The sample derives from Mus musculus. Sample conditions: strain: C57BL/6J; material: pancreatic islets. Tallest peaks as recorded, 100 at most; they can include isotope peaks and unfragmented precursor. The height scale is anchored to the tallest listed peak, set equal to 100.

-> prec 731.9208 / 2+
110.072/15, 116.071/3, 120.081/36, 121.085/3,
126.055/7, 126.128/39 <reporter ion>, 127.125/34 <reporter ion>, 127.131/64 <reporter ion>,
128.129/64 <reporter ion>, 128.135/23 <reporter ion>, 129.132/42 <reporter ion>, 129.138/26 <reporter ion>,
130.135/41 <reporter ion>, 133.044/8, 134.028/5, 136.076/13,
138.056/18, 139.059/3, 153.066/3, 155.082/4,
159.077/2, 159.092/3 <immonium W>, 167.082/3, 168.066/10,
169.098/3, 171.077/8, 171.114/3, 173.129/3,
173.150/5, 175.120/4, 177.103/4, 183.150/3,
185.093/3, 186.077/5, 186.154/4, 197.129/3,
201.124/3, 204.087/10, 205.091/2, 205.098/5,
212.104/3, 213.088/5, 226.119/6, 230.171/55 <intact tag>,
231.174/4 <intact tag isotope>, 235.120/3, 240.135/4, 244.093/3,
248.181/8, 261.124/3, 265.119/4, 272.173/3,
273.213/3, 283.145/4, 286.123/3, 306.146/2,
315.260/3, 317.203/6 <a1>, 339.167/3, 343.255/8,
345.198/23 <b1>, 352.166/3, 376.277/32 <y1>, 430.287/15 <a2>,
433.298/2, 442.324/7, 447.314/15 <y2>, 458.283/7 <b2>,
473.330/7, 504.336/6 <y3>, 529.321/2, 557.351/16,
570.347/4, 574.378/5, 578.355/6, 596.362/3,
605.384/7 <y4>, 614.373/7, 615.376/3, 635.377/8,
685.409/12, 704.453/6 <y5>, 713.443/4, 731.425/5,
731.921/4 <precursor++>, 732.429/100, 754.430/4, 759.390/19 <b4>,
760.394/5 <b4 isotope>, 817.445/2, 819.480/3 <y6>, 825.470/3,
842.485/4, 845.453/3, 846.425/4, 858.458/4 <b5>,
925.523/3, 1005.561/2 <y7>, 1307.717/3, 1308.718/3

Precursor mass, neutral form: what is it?
Computed: 1461.827 Da. Method: (m/z − 1.00728) × 2.

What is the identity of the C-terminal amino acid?
Lysine [K].

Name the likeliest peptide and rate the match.
[+229.1629]-DIWN[+0.9840]VTGAK[+229.1629] (confidence 0.99)

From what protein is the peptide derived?
Insulin-like growth factor-binding protein 7 (Igfbp7, Q61581), residues 167 to 175.

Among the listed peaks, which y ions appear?
y1, y2, y3, y4, y5, y6 and y7.

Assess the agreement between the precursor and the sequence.
The m/z calculates to 731.9189, so the error is +2.5 ppm.